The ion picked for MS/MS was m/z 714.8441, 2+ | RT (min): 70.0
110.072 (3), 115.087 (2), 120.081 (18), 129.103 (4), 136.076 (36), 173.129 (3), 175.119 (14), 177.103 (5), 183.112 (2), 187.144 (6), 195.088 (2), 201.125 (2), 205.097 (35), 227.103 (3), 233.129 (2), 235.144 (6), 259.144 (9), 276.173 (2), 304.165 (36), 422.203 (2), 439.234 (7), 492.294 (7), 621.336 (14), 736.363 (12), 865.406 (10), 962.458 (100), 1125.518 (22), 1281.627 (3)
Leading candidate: FGVYPEDEAVFR [very high, 99%]
Modified residues: none
Formula: C67H93N15O20
Calculated monoisotopic mass: 1427.6721 Da
Error: +1.1 ppm
Matched intensity: 86%
Precursor neutral mass: 1427.674 Da
Residues whose order the peaks leave open: F1-G2, A9-F11
Assignments: 175.119 (y1 +R), 492.294 (y4 +AVF), 621.336 (y5 +E), 736.363 (y6 +D), 865.406 (y7 +E), 962.458 (y8 +P), 1125.518 (y9 +Y), 205.097 (b2 +FG), 304.165 (b3 +V), 177.103 (a2), 276.173 (a3), 227.103 (int(PE)), 120.081 (imm F), 136.076 (imm Y)

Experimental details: Origin (species): Microbacterium sp. Conditions of this sample: strain: HG3. For digestion, trypsin was used. Mass spectrometer: Q Exactive HF.